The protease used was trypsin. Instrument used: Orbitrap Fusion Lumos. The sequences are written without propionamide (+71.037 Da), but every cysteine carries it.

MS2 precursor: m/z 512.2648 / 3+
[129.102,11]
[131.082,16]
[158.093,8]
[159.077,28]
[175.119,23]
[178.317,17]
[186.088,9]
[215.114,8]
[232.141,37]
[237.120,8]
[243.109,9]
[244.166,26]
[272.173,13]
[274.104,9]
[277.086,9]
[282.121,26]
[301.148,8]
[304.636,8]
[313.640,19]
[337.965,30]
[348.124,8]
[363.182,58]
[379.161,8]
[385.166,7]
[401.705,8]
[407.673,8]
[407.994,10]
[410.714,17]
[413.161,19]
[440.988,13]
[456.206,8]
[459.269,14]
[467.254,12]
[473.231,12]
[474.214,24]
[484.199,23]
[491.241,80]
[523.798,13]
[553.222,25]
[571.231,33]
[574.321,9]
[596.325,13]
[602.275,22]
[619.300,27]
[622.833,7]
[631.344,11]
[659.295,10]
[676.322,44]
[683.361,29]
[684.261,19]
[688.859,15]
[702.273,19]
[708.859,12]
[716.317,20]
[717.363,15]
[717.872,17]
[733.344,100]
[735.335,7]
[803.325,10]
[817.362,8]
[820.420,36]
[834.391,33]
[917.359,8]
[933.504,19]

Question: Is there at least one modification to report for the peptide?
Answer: No modification to report.

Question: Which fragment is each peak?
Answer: 175.119 y1 +R | 459.269 y4 +GIN | 596.325 y5 +H | 683.361 y6 +S | 820.420 y7 +H | 410.714 y7²⁺ | 933.504 y8 +I | 467.254 y8²⁺ | 523.798 y9²⁺ +L | 574.321 y10²⁺ +T | 631.344 y11²⁺ +N | 688.859 y12²⁺ +D | 717.363 y13²⁺ +G | 159.077 b2 +TG | 274.104 b3 +D | 602.275 b6 +NTL | 158.093 y1-NH3 | 401.705 y7-H2O²⁺ | 622.833 y11-NH3²⁺ | 708.859 y13-NH3²⁺ | 131.082 a2 | 282.121 SHG internal | 717.872 y13²⁺ isotope

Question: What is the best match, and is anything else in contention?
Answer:
1) TGDNTLIHSHGINR (0.99)

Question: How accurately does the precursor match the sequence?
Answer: The m/z should be 512.2622 in theory, so the error is +5.1 ppm.

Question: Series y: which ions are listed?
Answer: y1, y4, y5, y6, y7, y8, y9, y10, y11, y12 and y13.